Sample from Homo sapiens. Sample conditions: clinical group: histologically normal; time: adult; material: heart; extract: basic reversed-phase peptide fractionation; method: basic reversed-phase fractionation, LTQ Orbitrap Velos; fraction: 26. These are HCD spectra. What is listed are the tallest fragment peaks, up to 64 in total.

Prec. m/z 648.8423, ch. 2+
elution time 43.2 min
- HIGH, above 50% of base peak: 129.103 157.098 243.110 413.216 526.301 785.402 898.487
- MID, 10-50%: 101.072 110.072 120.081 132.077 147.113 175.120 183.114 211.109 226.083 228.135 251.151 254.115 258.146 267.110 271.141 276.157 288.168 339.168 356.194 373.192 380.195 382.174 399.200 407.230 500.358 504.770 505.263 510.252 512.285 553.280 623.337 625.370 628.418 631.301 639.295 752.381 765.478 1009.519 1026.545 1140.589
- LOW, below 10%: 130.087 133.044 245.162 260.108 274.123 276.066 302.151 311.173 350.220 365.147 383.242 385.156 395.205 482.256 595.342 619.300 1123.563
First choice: [Carbamyl]-LNQLC[Carbamidomethyl]VLHEK
P(correct): 99%
Mods: carbamylation on the N-terminus and carbamidomethylation on C5
Formula: C55H93N17O17S
Calculated mass: 1295.6656 Da
Matched intensity: 73%
Backbone bonds with an ion: 9 of 9
Measured neutral mass: 1295.670 Da
Marked peaks: y6 (785.402), y3 (413.216), a1 (129.103), y7 (898.487), internal NQ (243.110), b1 (157.098), y4 (526.301), immonium H (110.072), b2 (271.141), internal NQL (356.194), internal HE (267.110), y5 (625.370), y2-H2O (258.146), y2 (276.157), b3 (399.200), y8-NH3 (1009.519), y9 (1140.589), immonium Q (101.072), internal C[Carbamidomethyl]VLH (510.252), y8 (1026.545), internal LC[Carbamidomethyl]V (373.192), b3-NH3 (382.174), internal LH (251.151), y1 (147.113), y8-H2O++ (504.770), internal LHE (380.195), b4 (512.285), y8-NH3++ (505.263), b2-NH3 (254.115), y3-H2O (395.205), y1-NH3 (130.087), immonium C(cam) (133.044), internal VLH (350.220), internal C[Carbamidomethyl]V (260.108), y9-NH3 (1123.563), internal LC[Carbamidomethyl] (274.123)